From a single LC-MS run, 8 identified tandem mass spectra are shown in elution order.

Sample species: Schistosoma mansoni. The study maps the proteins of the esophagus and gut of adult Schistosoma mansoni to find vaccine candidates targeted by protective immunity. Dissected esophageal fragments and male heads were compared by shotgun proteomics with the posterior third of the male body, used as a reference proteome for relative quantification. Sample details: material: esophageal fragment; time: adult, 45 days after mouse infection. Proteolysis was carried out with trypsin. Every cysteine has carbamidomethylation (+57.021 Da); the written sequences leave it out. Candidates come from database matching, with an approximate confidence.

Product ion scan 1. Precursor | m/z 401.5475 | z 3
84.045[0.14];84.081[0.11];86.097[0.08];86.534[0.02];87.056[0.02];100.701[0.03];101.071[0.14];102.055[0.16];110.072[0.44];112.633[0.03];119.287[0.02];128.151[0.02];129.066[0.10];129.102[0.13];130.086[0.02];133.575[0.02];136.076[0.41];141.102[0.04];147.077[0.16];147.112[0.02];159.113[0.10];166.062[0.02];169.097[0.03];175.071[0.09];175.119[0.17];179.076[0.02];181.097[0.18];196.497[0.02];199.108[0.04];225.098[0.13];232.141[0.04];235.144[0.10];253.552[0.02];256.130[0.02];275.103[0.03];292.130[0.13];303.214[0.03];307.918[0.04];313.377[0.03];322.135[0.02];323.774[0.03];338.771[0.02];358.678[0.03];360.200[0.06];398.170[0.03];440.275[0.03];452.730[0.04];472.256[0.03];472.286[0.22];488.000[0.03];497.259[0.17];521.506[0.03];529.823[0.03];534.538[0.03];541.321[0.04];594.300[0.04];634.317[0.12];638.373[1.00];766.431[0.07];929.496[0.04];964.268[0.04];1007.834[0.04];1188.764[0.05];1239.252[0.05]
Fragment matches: 175.119: y1, 303.214: y2, 440.275: y3, 541.321: y4, 638.373: y5, 766.431: y6, 929.496: y7, 175.071: b2, 256.130: b3-H2O, 147.077: a2, 181.097: internal PT-H2O, 199.108: internal PT, 292.130: internal YQ, 84.045: immonium Q-NH3, 84.081: immonium K-NH3, 101.071: immonium Q, 110.072: immonium H, 136.076: immonium Y
What it could be:
#1 SSVYQPTHKR, 99%
Formula: C52H83N17O16
Theoretical neutral mass: 1201.6204 Da
Intensity explained: 58%
Order not shown by the fragments: none

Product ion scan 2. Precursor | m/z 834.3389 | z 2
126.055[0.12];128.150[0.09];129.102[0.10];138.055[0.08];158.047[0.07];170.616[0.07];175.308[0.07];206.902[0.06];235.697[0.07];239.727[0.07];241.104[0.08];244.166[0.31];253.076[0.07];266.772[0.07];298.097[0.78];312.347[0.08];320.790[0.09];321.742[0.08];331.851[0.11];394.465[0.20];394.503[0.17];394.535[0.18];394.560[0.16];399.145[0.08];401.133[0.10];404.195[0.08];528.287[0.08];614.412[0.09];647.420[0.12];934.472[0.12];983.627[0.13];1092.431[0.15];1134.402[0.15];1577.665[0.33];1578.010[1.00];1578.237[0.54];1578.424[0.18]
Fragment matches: 244.166: y2, 404.195: y3, 298.097: b2, 399.145: b3, 129.102: y1-H2O
What it could be:
#1 CHTIM(+15.99)NCTETCPK, 90%
Formula: C64H106N20O24S4
Theoretical neutral mass: 1666.6572 Da
Intensity explained: 21%
Order not shown by the fragments: C1-H2, I4-T10, P12-K13

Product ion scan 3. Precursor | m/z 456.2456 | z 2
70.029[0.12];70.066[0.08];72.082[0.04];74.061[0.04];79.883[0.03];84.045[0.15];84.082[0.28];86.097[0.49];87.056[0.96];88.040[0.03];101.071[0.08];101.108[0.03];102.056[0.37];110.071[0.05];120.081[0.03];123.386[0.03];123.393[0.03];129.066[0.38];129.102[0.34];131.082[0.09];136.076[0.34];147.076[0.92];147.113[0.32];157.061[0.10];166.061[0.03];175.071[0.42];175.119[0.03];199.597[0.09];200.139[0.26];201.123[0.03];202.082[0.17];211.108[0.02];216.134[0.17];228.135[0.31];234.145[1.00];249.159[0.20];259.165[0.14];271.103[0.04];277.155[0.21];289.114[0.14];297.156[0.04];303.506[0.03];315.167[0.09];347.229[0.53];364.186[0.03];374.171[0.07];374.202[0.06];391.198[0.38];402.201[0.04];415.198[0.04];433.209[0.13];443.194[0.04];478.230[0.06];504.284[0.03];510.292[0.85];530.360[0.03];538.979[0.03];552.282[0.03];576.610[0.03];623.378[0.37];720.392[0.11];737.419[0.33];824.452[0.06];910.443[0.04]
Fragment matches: 147.113: y1, 234.145: y2, 347.229: y3, 510.292: y4, 623.378: y5, 737.419: y6, 824.452: y7, 175.071: b2, 289.114: b3, 402.201: b4, 129.102: y1-H2O, 216.134: y2-H2O, 720.392: y6-NH3, 157.061: b2-H2O, 271.103: b3-H2O, 147.076: a2, 374.202: a4, 200.139: internal NI-CO, 201.123: internal IS, 202.082: internal SN, 228.135: internal NI, 249.159: internal IY-CO, 277.155: internal IY, 297.156: internal SNI-H2O, 315.167: internal SNI, 364.186: internal YIS, 391.198: internal NIY, 478.230: internal SNIY, 504.284: internal NIYI, 84.082: immonium K-NH3, 86.097: immonium L/I, 87.056: immonium N, 101.108: immonium K, 136.076: immonium Y
What it could be:
#1 SSNIYISK, 99%
Formula: C40H66N10O14
Theoretical neutral mass: 910.4760 Da
Intensity explained: 81%
Order not shown by the fragments: none

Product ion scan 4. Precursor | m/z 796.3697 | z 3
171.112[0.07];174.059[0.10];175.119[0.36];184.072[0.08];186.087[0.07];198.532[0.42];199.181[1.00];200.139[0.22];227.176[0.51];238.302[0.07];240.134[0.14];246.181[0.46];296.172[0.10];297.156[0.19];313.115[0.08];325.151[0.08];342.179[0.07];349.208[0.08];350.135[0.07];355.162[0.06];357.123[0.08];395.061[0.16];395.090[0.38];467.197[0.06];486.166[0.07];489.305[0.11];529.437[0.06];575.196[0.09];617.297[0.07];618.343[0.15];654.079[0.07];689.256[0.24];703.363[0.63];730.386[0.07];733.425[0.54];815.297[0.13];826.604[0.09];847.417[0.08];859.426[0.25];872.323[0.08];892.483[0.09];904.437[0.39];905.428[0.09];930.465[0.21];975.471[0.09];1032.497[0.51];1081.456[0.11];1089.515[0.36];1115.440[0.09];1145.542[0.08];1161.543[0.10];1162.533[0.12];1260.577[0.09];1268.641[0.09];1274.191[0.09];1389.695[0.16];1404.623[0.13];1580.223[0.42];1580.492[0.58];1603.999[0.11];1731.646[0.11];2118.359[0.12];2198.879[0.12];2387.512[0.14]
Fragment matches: 246.181: y2, 489.305: y4, 618.343: y5, 847.417: y7, 975.471: y8, 1032.497: y9, 1161.543: y10, 1404.623: y12, 227.176: b2, 199.181: a2, 342.179: internal ANGV
What it could be:
#1 LLANGVGNDENEEGQNDEKDVK, 90%
Formula: C96H155N29O42
Theoretical neutral mass: 2386.0884 Da
Intensity explained: 27%
Order not shown by the fragments: A3-E10, N11-E12, N16-D17, K19-D20, V21-K22

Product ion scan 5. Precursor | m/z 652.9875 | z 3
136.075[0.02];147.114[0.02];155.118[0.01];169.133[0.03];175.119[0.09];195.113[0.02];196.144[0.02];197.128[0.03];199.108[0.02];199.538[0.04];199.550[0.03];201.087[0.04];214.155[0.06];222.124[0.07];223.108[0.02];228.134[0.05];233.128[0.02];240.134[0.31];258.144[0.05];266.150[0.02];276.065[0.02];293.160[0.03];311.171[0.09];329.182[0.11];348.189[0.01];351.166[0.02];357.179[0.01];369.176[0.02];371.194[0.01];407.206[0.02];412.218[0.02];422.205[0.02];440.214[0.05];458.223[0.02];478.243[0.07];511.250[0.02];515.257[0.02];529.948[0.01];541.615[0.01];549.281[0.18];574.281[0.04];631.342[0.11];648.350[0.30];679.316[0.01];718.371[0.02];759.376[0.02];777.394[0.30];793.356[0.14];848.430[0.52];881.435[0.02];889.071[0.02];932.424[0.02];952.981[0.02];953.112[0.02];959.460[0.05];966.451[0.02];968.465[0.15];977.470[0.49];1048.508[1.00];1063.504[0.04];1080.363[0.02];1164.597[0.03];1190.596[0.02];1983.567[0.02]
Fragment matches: 147.114: y1, 348.189: y3, 631.342: y6, 718.371: y7, 881.435: y8, 968.465: y9, 1164.597: y11, 679.316: b6, 793.356: b7, 574.281: y11-NH3++, 136.075: immonium Y
What it could be:
#1 IEHANNNPVSYSPSVSNK, 90%
Formula: C83H129N25O30
Theoretical neutral mass: 1955.9337 Da
Intensity explained: 11%
Order not shown by the fragments: I1-N6, P8-V9, P13-V15, S16-N17

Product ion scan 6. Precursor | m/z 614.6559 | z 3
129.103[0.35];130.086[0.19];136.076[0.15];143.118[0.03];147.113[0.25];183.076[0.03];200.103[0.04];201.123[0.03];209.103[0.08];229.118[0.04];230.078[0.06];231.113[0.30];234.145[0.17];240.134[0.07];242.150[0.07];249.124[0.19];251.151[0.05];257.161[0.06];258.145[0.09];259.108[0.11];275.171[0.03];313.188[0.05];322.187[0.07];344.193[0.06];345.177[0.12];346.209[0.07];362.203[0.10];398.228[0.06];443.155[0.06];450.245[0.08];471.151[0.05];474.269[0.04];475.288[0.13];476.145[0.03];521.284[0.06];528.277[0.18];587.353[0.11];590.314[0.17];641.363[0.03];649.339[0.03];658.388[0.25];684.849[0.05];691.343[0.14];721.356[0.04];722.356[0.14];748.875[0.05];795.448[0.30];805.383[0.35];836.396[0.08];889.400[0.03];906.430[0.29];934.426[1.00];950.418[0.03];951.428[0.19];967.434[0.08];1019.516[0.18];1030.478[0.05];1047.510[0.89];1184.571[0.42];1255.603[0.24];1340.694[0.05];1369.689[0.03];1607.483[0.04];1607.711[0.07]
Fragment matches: 147.113: y1, 275.171: y2, 346.209: y3, 474.269: y4, 587.353: y5, 658.388: y6, 795.448: y7, 398.228: y7++, 722.356: y12++, 528.277: b4, 691.343: b5, 805.383: b6, 934.426: b7, 1047.510: b8, 1184.571: b9, 1255.603: b10, 684.849: b11++, 748.875: b12++, 129.103: y1-H2O, 130.086: y1-NH3, 257.161: y2-H2O, 258.145: y2-NH3, 641.363: y6-NH3, 1030.478: b8-NH3, 906.430: a7, 1019.516: a8, 200.103: internal QA, 209.103: internal HA, 242.150: internal LQ, 251.151: internal LH, 313.188: internal ALQ, 322.187: internal LHA, 450.245: internal HALQ, 136.076: immonium Y
What it could be:
#1 RLEEYNELHALQAQK, 99%
Formula: C80H128N24O26
Theoretical neutral mass: 1840.9432 Da
Intensity explained: 72%
Order not shown by the fragments: R1-E3
Probable second peptide in the scan: EFDNMDIQSK (2+, m/z 613.77): 234.145: y2, 362.203: y3, 475.288: y4, 590.314: y5, 721.356: y6, 950.418: y8

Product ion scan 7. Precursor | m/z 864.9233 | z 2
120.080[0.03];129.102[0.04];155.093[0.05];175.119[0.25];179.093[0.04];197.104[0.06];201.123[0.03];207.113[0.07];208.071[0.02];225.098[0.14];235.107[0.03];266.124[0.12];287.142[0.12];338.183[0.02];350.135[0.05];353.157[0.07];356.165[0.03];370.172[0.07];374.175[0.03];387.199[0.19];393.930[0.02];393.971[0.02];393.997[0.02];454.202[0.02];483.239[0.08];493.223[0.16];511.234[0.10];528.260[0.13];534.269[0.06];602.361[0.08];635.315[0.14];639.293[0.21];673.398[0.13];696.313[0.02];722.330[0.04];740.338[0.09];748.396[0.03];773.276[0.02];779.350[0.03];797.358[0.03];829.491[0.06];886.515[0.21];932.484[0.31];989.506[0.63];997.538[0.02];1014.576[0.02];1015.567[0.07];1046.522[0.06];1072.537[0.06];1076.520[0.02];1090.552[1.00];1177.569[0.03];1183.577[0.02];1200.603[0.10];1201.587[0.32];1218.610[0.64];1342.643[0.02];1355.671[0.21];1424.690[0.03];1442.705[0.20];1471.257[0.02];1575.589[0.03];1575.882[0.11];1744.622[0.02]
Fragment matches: 175.119: y1, 387.199: y3, 534.269: y4, 635.315: y5, 748.396: y6, 932.484: y8, 989.506: y9, 1090.552: y10, 1218.610: y11, 1355.671: y12, 1442.705: y13, 287.142: b2, 374.175: b3, 511.234: b4, 639.293: b5, 740.338: b6, 797.358: b7, 1342.643: b12, 370.172: y3-NH3, 1072.537: y10-H2O, 1200.603: y11-H2O, 1201.587: y11-NH3, 1424.690: y13-H2O, 356.165: b3-H2O, 493.223: b4-H2O, 722.330: b6-H2O, 779.350: b7-H2O, 1076.520: b10-H2O, 1177.569: b11-H2O, 483.239: a4, 197.104: internal SH-CO, 201.123: internal IS, 225.098: internal SH, 266.124: internal HQ, 338.183: internal ISH, 353.157: internal SHQ, 454.202: internal SHQT, 120.080: immonium F
What it could be:
#1 (+42.01)-MISHQTGPSITFPDR, 99%
Formula: C75H117N21O24S
Theoretical neutral mass: 1727.8301 Da
Intensity explained: 81%
Order not shown by the fragments: M1-I2, P8-S9, P13-D14

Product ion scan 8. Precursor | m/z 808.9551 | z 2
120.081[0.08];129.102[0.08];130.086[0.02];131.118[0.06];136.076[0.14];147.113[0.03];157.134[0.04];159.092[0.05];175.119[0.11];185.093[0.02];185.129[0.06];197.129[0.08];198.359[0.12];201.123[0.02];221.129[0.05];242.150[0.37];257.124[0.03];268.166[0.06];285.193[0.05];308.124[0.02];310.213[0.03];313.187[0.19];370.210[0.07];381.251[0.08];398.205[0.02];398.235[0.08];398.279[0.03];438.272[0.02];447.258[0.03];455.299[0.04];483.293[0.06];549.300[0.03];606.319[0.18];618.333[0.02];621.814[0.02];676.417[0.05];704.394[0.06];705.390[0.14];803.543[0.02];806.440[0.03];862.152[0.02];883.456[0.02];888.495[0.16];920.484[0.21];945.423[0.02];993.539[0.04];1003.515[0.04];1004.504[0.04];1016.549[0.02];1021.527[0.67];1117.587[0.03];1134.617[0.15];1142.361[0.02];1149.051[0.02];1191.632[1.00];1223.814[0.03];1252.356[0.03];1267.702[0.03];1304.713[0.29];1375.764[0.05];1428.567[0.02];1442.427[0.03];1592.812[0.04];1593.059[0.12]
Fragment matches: 175.119: y1, 549.300: y5, 606.319: y6, 705.390: y7, 806.440: y8, 920.484: y9, 1021.527: y10, 1134.617: y11, 1191.632: y12, 1304.713: y13, 1375.764: y14, 242.150: b3, 313.187: b4, 483.293: b6, 1003.515: y10-H2O, 1004.504: y10-NH3, 1117.587: y11-NH3, 285.193: a4, 455.299: a6, 157.134: internal AL-CO, 185.129: internal AL, 201.123: internal TV
What it could be:
#1 GALALGITNTVGSSISR, 99%
Formula: C68H121N21O24
Theoretical neutral mass: 1615.8893 Da
Intensity explained: 65%
Order not shown by the fragments: G1-L3, S13-S16